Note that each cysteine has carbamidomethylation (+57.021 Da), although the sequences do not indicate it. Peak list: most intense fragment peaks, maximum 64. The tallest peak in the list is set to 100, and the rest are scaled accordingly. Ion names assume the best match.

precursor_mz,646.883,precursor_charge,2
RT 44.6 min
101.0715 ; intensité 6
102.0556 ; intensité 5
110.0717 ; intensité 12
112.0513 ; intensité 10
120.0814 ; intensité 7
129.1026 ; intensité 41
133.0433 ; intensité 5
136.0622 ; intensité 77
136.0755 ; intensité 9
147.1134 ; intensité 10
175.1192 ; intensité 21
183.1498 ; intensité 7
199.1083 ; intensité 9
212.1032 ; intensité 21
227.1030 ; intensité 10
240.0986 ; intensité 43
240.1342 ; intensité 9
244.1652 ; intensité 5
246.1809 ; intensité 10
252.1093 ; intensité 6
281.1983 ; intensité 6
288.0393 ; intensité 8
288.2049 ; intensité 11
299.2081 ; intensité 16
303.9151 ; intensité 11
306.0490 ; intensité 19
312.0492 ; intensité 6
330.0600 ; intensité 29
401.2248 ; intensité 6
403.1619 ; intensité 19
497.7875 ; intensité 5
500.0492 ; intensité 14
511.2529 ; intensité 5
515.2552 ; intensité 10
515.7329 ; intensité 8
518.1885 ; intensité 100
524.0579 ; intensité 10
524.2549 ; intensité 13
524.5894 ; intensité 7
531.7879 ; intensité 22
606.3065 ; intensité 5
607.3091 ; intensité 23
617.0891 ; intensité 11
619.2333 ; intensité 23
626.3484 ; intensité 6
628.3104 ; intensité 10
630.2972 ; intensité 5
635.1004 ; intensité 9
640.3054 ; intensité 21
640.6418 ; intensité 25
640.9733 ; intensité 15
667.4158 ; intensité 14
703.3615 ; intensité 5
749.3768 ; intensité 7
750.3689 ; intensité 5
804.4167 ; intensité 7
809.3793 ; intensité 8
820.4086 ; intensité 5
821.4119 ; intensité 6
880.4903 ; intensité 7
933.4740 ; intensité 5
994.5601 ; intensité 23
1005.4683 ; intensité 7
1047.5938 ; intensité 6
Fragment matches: 246.1809 = y2+ +KV, 667.4158 = y6+, 994.5601 = y9+ +PTE, 497.7875 = y9++, 299.2081 = b3+ +KAV, 626.3484 = b6+ +PTE, 1047.5938 = b10+, 880.4903 = y8-NH3+, 281.1983 = b3-H2O+, 101.0715 = imm(Q), 102.0556 = imm(E)
Suggested sequence: KAVPTEPPVQKV (90%)
Chemical formula: C59H101N15O17; Explained intensity: 11%; Bond coverage: 3 of 11; Protein match: Adenosine 3'-phospho 5'-phosphosulfate transporter 1 (Slc35b2, Q91ZN5); Position in protein: 420-431; Protein's organism: Mus musculus

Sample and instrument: Species of origin: Mus musculus. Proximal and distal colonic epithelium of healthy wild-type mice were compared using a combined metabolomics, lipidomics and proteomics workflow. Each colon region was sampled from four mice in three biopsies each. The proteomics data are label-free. Sample details: genotype: wild type; health: healthy. Digestion protease: trypsin. Measured on Q Exactive HF-X (HCD).